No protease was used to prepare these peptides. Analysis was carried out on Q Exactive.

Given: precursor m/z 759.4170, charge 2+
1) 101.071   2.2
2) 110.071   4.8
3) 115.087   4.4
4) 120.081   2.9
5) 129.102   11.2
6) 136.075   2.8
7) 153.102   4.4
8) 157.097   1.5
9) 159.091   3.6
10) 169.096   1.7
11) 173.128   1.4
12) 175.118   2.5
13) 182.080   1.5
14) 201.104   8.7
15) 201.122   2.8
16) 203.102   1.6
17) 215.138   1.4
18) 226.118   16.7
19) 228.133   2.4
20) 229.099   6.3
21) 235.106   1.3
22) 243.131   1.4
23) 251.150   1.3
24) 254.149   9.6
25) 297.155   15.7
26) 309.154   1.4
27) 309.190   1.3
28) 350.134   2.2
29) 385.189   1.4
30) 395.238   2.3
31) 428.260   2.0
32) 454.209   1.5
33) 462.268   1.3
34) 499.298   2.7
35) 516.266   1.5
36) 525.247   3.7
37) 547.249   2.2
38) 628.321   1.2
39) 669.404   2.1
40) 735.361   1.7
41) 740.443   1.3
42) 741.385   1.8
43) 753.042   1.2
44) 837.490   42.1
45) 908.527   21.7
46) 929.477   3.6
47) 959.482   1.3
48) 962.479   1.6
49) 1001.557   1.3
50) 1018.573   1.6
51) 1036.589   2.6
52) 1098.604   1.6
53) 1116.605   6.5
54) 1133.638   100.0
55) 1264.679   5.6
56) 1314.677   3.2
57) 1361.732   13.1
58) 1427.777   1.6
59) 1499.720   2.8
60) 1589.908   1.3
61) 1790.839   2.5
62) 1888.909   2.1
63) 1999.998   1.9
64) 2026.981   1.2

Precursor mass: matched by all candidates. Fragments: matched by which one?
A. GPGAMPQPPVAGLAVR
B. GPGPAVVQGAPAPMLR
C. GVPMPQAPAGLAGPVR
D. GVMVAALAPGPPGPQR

C, that is, GVPMPQAPAGLAGPVR. Looking at matched b and y ions, we get 1 for A, 2 for B, 14 for C and 3 for D.

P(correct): 99%
Ion assignments:
| m/z | ion |
|---|---|
| 101.071 | immonium Q |
| 129.102 | a2 |
| 157.097 | b2 |
| 169.096 | internal AP |
| 175.118 | y1 |
| 201.104 | internal PM-CO |
| 226.118 | internal PQ |
| 229.099 | internal PM |
| 254.149 | b3 |
| 297.155 | internal PQA |
| 385.189 | b4 |
| 428.260 | y4 |
| 454.209 | internal PMPQ |
| 499.298 | y5 |
| 525.247 | internal PMPQA |
| 669.404 | y7 |
| 740.443 | y8 |
| 837.490 | y9 |
| 908.527 | y10 |
| 1036.589 | y11 |
| 1116.605 | y12-NH3 |
| 1133.638 | y12 |
| 1264.679 | y13 |
| 1361.732 | y14 |